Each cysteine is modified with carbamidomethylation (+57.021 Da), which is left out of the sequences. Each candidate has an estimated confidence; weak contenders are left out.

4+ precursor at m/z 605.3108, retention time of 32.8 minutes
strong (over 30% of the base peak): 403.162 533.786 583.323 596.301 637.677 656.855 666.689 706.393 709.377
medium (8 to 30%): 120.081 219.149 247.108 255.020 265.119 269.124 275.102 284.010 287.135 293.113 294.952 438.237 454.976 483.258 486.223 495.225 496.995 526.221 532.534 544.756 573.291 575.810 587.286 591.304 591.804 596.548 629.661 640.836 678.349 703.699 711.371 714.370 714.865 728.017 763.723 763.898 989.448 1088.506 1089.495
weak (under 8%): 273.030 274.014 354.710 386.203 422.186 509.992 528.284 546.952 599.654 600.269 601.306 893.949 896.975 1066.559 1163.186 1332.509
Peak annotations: 666.689 = y18^3+, 656.855 = y11^2+, 583.323 = y10^2+, 709.377 = y19^3+, 533.786 = y9^2+, 403.162 = b3-H2O, 706.393 = y12^2+, 637.677 = y17^3+, 989.448 = b9-H2O, 120.081 = imm(F), 265.119 = a2, 1088.506 = b10-H2O, 275.102 = b2-H2O, 269.124 = int. GTQ-H2O, 495.225 = b9-H2O^2+, 438.237 = y11^3+, 293.113 = b2, 763.723 = y20^3+, 1089.495 = b10-NH3, 544.756 = b10-H2O^2+, 287.135 = int. GTQ, 483.258 = y8^2+, 386.203 = int. GTQV, 1066.559 = y9, 354.710 = y6^2+
Peptide candidates:
- EYQSGRGTQVFVTEQNPRPPK (0.99)
PTMs: none
Precursor mass error: +2.2 ppm
Share of listed intensity explained: 63%
From protein: Signal-regulatory protein delta (SIRPD, Q9H106)
Position in protein: 128-148
Species: Homo sapiens
Observed mass: 2417.214 Da

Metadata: The sample was prepared from Homo sapiens. Cleavage enzyme: trypsin. Dissociation method: HCD.